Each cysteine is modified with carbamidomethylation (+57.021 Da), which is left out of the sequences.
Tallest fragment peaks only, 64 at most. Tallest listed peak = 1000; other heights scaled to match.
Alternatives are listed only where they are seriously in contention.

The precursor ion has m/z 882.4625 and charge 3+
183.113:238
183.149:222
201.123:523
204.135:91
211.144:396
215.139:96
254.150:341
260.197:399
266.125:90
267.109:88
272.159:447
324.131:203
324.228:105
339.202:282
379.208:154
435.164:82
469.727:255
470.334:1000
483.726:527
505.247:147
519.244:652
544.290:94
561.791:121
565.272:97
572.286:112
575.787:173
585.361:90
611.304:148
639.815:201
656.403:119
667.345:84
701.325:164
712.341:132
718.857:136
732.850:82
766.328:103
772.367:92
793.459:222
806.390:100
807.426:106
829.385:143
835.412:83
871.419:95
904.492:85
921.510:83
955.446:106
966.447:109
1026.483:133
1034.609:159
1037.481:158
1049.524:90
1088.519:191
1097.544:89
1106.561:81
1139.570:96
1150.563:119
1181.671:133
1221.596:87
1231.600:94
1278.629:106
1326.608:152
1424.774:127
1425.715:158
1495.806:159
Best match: TVAYHEAGHAIAGWFLQHADPLLK
Match probability: 99%
Other candidates: nothing close
Formula: C124H181N33O32
Calculated monoisotopic mass: 2644.3550 Da
Explained intensity: 75%
Bonds covered: 19 of 23
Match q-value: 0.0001
Taxon: Caenorhabditis elegans
Measured neutral mass: 2644.366 Da
Stretches of unproven order: T1-V2, Y4-H5, P21-L22, L23-K24
Assignments: b2-H2O (183.11), internal PL-CO (183.15), b2 (201.12), internal PL (211.14), b3-H2O (254.15), y2 (260.20), internal QH (266.13), internal HE (267.11), b3 (272.16), internal HAD (324.13), internal PLL (324.23), internal LQH (379.21), y4 (470.33), b9(2+) (483.73), b10(2+) (519.24), a5 (544.29), b5 (572.29), b11(2+) (575.79), y5 (585.36), b12(2+) (611.30), b13(2+) (639.82), y6 (656.40), b6 (701.33), b14(2+) (732.85), b7 (772.37), y7 (793.46), b15(2+) (806.39), b8 (829.39), y8-NH3 (904.49), y8 (921.51), b9 (966.45), y9 (1034.61), b10 (1037.48), b20(2+) (1088.52), b11 (1150.56), y10 (1181.67), b12 (1221.60), b13 (1278.63), y12 (1424.77), y13 (1495.81)

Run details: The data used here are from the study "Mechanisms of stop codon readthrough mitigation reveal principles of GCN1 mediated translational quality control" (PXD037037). The study covers Caenorhabditis elegans and Homo sapiens. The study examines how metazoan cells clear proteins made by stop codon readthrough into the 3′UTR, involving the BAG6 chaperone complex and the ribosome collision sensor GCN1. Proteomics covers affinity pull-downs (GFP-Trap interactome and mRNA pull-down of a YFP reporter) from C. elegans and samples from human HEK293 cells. The peptides come from proteins digested with trypsin. Fragmentation was carried out by HCD, with Q Exactive HF as the instrument.